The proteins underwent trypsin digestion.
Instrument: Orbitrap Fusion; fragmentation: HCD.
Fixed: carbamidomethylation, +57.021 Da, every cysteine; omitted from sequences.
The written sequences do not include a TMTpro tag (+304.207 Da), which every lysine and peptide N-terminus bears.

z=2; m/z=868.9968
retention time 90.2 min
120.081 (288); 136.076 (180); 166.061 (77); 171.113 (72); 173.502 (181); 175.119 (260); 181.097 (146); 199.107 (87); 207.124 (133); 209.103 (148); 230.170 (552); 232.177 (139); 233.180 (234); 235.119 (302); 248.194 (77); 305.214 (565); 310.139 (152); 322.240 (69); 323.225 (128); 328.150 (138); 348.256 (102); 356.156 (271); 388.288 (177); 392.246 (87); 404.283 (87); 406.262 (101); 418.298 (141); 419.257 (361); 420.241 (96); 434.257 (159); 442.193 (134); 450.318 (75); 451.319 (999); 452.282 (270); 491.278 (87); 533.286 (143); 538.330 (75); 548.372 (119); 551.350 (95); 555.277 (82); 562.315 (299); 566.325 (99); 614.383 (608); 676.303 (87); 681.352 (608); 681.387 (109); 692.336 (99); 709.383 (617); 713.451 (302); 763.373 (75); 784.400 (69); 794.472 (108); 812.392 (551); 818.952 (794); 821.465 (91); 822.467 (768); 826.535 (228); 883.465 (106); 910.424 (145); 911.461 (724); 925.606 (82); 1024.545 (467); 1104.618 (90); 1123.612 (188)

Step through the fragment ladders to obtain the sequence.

Taking the precursor at m/z 868.9968 with its charge of 2+, we get a neutral mass of 1735.979 Da.

y ladder, starting at 19.018 for water plus a proton, read from the C-terminus:
y1 451.319: +432.301 = K(+304.21)
y2 614.383: +163.064 = Y
y3 713.451: +99.068 = V
y4 826.535: +113.084 = L/I
y5 925.606: +99.071 = V
Remainder from the last y ion to MH+: 811.38 = unidentified residues

Reading the b ions from the N-terminus, with a proton (1.007) as the start:
b1 419.257: +418.250 = N with the terminal +304.21
b2 566.325: +147.068 = F
b3 681.352: +115.027 = D
b4 812.392: +131.040 = M
b5 911.461: +99.069 = V
b6 1024.545: +113.084 = L/I
b7 1123.612: +99.067 = V
Step from the last b ion to MH+ less water: 595.36 = a gap consistent with K(+304.21) + Y

The match is the peptide NFDMVIVYK. Its calculated mass is 1735.983 Da. These steps cannot tell L from I.

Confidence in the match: confident
Ions assigned: imm. F = 120.081, imm. Y = 136.076, tag ion = 305.214, b1 = 419.257, y1 = 451.319, a2 = 538.330, b2 = 566.325, y2 = 614.383, b3 = 681.352, y3 = 713.451, a4 = 784.400, b4 = 812.392, y4 = 826.535, a5 = 883.465, b5 = 911.461, y5 = 925.606, b6 = 1024.545, b7 = 1123.612